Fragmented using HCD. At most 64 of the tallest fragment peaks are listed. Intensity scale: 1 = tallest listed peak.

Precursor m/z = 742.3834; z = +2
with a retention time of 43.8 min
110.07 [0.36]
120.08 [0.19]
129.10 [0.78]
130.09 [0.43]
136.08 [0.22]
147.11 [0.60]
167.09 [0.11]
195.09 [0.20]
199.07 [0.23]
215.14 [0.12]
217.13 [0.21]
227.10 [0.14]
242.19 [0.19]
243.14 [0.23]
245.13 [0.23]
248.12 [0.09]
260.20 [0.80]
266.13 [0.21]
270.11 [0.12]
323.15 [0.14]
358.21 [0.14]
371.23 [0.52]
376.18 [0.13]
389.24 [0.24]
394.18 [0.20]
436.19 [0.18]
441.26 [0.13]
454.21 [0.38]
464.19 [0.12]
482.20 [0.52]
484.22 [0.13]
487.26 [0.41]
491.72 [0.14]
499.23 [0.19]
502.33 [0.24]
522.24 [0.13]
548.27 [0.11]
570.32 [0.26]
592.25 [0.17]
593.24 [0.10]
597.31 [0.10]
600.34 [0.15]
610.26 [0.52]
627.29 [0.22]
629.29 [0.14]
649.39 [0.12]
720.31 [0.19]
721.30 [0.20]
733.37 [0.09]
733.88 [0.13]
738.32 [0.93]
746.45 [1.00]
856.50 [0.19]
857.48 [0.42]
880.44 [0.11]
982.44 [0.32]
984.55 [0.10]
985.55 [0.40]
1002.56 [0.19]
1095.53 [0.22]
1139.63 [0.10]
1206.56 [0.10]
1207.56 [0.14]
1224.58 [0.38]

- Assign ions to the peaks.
  147.11 is y1, 260.20 is y2, 389.24 is y3, 502.33 is y4, 649.39 is y5, 746.45 is y6, 1002.56 is y8, 1139.63 is y9, 570.32 is y9²⁺, 482.20 is b5, 610.26 is b6, 738.32 is b7, 982.44 is b9, 491.72 is b9²⁺, 1095.53 is b10, 548.27 is b10²⁺, 1224.58 is b11, 129.10 is y1-H2O, 130.09 is y1-NH3, 242.19 is y2-H2O, 371.23 is y3-H2O, 856.50 is y7-H2O, 857.48 is y7-NH3, 984.55 is y8-H2O, 985.55 is y8-NH3, 199.07 is b2-H2O, 270.11 is b3-H2O, 464.19 is b5-H2O, 592.25 is b6-H2O, 593.24 is b6-NH3, 720.31 is b7-H2O, 721.30 is b7-NH3, 1206.56 is b11-H2O, 454.21 is a5, 733.37 is precursor-H2O²⁺, 733.88 is precursor-NH3²⁺, 167.09 is int. GH-CO, 195.09 is int. GH, 215.14 is int. LE-CO, 217.13 is int. PF-CO, 243.14 is int. LE, 245.13 is int. PF, 266.13 is int. HQ, 323.15 is int. GHQ, 358.21 is int. PFL, 394.18 is int. HQQ, 487.26 is int. PFLE, 600.34 is int. PFLEL, 110.07 is immonium H, 120.08 is immonium F, 1207.56 is b11-H2O isotope

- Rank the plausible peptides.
  DTAGHQQPFLELK
Posterior probability: 99%
Also possible: none close

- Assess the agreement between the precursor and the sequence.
  Since the calculated m/z is 742.3806, the error works out to +3.7 ppm.

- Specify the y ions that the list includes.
  y1, y2, y3, y4, y5, y6, y8 and y9.